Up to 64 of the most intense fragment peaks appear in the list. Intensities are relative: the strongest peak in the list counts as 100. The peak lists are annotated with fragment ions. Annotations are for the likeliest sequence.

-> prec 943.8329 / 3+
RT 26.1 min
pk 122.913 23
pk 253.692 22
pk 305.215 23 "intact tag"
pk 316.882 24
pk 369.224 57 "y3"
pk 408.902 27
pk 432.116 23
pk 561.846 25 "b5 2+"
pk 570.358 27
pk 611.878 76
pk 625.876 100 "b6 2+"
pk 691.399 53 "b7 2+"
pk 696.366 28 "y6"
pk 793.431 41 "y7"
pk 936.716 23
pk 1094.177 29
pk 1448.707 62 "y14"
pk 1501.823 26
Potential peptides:
1) (tmtpro)-K(tmtpro)EQAGQMPETAAGEPTPEPPR: fairly confident, 90%
Chemical formula: C109[13C]14H199N29[15N]4O40S; Bonds covered: 6 of 20; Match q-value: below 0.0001; Taxon: Mus musculus; Precursor neutral mass: 2828.477 Da; Order taken from the database: K1-G5, P8-E14, T16-E18, P19-R21

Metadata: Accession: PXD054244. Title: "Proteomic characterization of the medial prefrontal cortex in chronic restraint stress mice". Material from Mus musculus was analysed. Sample details: material: medial prefrontal cortex. The proteins had been digested by trypsin. The measurements were made on Orbitrap Fusion Lumos.